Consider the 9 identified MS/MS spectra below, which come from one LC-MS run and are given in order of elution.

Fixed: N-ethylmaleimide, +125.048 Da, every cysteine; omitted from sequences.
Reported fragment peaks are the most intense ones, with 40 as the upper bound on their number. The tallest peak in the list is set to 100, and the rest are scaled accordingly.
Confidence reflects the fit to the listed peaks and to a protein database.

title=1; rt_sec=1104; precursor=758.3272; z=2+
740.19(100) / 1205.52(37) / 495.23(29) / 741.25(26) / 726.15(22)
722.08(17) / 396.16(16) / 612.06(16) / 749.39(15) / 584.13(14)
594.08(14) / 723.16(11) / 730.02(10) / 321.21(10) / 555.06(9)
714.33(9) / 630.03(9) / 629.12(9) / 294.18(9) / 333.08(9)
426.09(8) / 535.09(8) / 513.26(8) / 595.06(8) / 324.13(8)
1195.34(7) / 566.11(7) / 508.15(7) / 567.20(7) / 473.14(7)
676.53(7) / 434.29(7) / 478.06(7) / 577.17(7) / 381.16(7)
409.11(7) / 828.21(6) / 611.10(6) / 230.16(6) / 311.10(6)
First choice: YM[Oxidation]CENQATISSK
Certainty: good, 90%
Precursor mass error: +1.1 ppm
Bond coverage: 4 of 11
Protein match: Albumin (Alb, P07724)
Observed mass: 1514.640 Da
Assignments:
m/z 321.21: y3
m/z 434.29: y4
m/z 535.09: y5
m/z 1205.52: y10
m/z 311.10: b2
m/z 1195.34: b9
m/z 749.39: precursor-H2O²⁺

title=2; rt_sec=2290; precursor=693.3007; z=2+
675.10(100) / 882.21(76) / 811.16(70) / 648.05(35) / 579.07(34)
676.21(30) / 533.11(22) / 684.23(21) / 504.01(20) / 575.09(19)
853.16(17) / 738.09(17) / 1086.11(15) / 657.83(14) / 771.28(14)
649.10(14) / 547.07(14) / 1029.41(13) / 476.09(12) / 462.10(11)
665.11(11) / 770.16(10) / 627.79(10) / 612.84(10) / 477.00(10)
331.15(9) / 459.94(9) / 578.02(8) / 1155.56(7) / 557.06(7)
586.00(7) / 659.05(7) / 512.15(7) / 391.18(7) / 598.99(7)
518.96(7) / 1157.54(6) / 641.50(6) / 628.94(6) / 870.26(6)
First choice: LDAGFAYDGDADR
Certainty: firm, 99%
Precursor mass error: -1.9 ppm
Bond coverage: 7 of 12
Observed mass: 1384.587 Da
Assignments:
m/z 533.11: y5
m/z 648.05: y6
m/z 811.16: y7
m/z 882.21: y8
m/z 1029.41: y9
m/z 1086.11: y10
m/z 1157.54: y11
m/z 579.07: y11²⁺
m/z 504.01: b5
m/z 575.09: b6
m/z 738.09: b7
m/z 853.16: b8
m/z 627.79: y12-H2O²⁺
m/z 557.06: b6-H2O
m/z 547.07: a6
m/z 476.09: y4 or a5
m/z 684.23: precursor-H2O²⁺
m/z 649.10: y6+i

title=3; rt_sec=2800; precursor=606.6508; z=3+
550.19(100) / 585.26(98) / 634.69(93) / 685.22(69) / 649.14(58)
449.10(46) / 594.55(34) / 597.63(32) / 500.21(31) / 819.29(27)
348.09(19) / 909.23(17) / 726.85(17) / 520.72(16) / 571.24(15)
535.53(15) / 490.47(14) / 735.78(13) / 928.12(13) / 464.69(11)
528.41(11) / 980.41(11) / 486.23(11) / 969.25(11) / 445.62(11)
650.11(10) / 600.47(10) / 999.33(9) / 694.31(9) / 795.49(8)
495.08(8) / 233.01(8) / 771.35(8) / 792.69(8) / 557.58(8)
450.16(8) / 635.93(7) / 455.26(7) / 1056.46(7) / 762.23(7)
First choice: YLGGHSDVVAGLVTTNSK
Certainty: firm, 99%
Precursor mass error: -0.7 ppm
Bond coverage: 10 of 17
Observed mass: 1816.931 Da
Assignments:
m/z 348.09: y3
m/z 449.10: y4
m/z 550.19: y5
m/z 649.14: y6
m/z 819.29: y8
m/z 445.62: y9²⁺
m/z 495.08: y10²⁺
m/z 771.35: y16²⁺
m/z 464.69: b9²⁺
m/z 999.33: b10
m/z 500.21: b10²⁺
m/z 1056.46: b11
m/z 585.26: b12²⁺
m/z 634.69: b13²⁺
m/z 685.22: b14²⁺
m/z 735.78: b15²⁺
m/z 792.69: b16²⁺
m/z 486.23: y10-H2O²⁺
m/z 726.85: b15-H2O²⁺
m/z 450.16: y4+i
m/z 650.11: y6+i

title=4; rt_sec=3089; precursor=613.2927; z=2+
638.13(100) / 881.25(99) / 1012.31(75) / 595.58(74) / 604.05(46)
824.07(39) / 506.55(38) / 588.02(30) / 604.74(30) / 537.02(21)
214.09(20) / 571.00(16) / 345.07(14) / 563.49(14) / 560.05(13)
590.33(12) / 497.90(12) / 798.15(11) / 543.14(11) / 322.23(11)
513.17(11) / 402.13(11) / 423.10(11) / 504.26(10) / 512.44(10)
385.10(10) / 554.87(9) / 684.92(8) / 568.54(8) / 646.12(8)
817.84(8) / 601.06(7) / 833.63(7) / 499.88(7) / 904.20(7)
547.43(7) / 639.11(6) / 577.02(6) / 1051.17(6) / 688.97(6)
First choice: VNMGWTNTFR
Certainty: firm, 99%
Precursor mass error: -0.1 ppm
Bond coverage: 9 of 9
Observed mass: 1224.571 Da
Assignments:
m/z 322.23: y2
m/z 423.10: y3
m/z 537.02: y4
m/z 638.13: y5
m/z 824.07: y6
m/z 881.25: y7
m/z 1012.31: y8
m/z 506.55: y8²⁺
m/z 563.49: y9²⁺
m/z 214.09: b2
m/z 345.07: b3
m/z 402.13: b4
m/z 588.02: b5
m/z 688.97: b6
m/z 904.20: b8
m/z 1051.17: b9
m/z 385.10: b4-NH3
m/z 571.00: b5-NH3
m/z 560.05: a5
m/z 604.05: precursor-H2O²⁺
m/z 639.11: y5+i

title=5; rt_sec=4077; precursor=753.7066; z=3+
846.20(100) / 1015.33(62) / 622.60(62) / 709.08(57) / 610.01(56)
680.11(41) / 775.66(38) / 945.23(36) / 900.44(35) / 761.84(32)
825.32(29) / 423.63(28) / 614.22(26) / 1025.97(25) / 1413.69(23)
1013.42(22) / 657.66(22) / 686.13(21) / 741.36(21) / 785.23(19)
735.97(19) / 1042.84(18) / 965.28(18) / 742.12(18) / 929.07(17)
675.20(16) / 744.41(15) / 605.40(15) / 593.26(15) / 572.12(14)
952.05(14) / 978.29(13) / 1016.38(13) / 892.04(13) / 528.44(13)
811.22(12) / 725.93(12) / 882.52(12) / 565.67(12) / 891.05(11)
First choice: FRVPWVDDNGQVHVNTGYR
Certainty: firm, 99%
Precursor mass error: -0.1 ppm
Bond coverage: 12 of 18
Observed mass: 2258.098 Da
Assignments:
m/z 610.01: y5
m/z 709.08: y6
m/z 846.20: y7
m/z 423.63: y7²⁺
m/z 945.23: y8
m/z 622.60: y11²⁺
m/z 680.11: y12²⁺
m/z 929.07: y16²⁺
m/z 978.29: y17²⁺
m/z 686.13: b5
m/z 785.23: b6
m/z 900.44: b7
m/z 1015.33: b8
m/z 657.66: b11²⁺
m/z 1413.69: b12
m/z 775.66: b13²⁺
m/z 825.32: b14²⁺
m/z 882.52: b15²⁺
m/z 1042.84: b18²⁺
m/z 565.67: y10²⁺ or b9²⁺
m/z 1016.38: b8+i

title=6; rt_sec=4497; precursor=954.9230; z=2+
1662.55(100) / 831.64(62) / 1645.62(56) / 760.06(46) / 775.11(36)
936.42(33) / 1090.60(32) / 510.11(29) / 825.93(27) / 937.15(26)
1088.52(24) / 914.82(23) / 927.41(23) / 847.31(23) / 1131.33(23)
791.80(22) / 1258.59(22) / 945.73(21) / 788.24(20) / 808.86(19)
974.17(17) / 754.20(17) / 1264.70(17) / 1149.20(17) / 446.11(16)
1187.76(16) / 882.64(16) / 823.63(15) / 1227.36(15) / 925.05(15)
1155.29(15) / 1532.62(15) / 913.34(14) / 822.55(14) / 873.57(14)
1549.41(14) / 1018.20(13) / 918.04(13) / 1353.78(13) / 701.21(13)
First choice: DTMATMAVNTLSYSEM[Oxidation]K
Certainty: firm, 99%
Precursor mass error: -0.0 ppm
Bond coverage: 5 of 16
Observed mass: 1907.831 Da
Assignments:
m/z 510.11: y4
m/z 760.06: y6
m/z 974.17: y8
m/z 1088.52: y9
m/z 1258.59: y11
m/z 1149.20: b11
m/z 1018.20: b10-H2O
m/z 1131.33: b11-H2O
m/z 945.73: precursor-H2O²⁺

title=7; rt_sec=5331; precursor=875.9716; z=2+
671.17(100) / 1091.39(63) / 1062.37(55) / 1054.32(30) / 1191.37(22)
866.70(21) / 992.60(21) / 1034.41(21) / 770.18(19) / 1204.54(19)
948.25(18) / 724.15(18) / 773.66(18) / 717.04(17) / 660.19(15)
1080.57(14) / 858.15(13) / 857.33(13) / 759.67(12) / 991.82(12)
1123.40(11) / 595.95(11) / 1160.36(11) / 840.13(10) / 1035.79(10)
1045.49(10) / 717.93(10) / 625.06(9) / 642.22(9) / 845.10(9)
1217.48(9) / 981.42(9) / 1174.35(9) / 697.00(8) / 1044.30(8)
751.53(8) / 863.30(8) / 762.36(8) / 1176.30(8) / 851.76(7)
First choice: ISNMTLGYTVPVNLTK
Certainty: good, 90%
Precursor mass error: -2.8 ppm
Bond coverage: 5 of 15
Observed mass: 1749.929 Da
Assignments:
m/z 671.17: y6
m/z 770.18: y7
m/z 1034.41: y9
m/z 1091.39: y10
m/z 1204.54: y11
m/z 660.19: b6
m/z 717.04: b7
m/z 981.42: b9
m/z 642.22: b6-H2O
m/z 863.30: b8-NH3
m/z 1062.37: b10-H2O
m/z 1160.36: b11-NH3
m/z 866.70: precursor-H2O²⁺
m/z 717.93: b7+i

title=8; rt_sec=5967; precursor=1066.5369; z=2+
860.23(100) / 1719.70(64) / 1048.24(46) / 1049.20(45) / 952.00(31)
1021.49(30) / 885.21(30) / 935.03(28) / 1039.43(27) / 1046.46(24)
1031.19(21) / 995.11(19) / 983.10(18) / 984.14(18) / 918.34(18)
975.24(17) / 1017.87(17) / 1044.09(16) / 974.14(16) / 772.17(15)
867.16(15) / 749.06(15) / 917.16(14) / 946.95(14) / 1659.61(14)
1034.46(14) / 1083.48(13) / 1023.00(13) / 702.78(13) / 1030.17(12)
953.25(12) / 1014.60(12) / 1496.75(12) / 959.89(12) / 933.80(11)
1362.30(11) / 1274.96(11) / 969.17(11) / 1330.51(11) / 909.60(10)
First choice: AELVPEYANVAFNLQDPNK
Certainty: good, 90%
Precursor mass error: +0.3 ppm
Bond coverage: 6 of 18
Observed mass: 2131.059 Da
Assignments:
m/z 975.24: y8
m/z 1046.46: y9
m/z 1330.51: y12
m/z 1719.70: y15
m/z 860.23: y15²⁺
m/z 1031.19: y18²⁺
m/z 1659.61: b15

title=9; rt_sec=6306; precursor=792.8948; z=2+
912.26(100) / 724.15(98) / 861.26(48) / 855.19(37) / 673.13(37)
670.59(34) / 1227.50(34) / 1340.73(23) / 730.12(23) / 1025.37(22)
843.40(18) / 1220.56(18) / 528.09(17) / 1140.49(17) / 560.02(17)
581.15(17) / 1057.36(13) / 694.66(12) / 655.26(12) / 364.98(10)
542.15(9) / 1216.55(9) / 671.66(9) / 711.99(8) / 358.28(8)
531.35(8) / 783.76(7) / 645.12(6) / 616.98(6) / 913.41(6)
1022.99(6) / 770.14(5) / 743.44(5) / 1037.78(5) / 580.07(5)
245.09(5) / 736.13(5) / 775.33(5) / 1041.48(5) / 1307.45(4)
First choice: MILSDLGMPVYSMK
Certainty: firm, 99%
Precursor mass error: -0.7 ppm
Bond coverage: 10 of 13
Observed mass: 1583.775 Da
Assignments:
m/z 364.98: y3
m/z 528.09: y4
m/z 724.15: y6
m/z 855.19: y7
m/z 912.26: y8
m/z 1025.37: y9
m/z 1140.49: y10
m/z 1227.50: y11
m/z 1340.73: y12
m/z 670.59: y12²⁺
m/z 245.09: b2
m/z 358.28: b3
m/z 560.02: b5
m/z 673.13: b6
m/z 730.12: b7
m/z 861.26: b8
m/z 1057.36: b10
m/z 1220.56: b11
m/z 1307.45: b12
m/z 542.15: b5-H2O
m/z 655.26: b6-H2O
m/z 843.40: b8-H2O
m/z 645.12: a6
m/z 783.76: precursor-H2O²⁺
m/z 913.41: y8+i

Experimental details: Digestion protease: trypsin. Instrument: Orbitrap Fusion Lumos; fragmentation: CID. Fragment masses are of low resolution, good to about 0.5 m/z.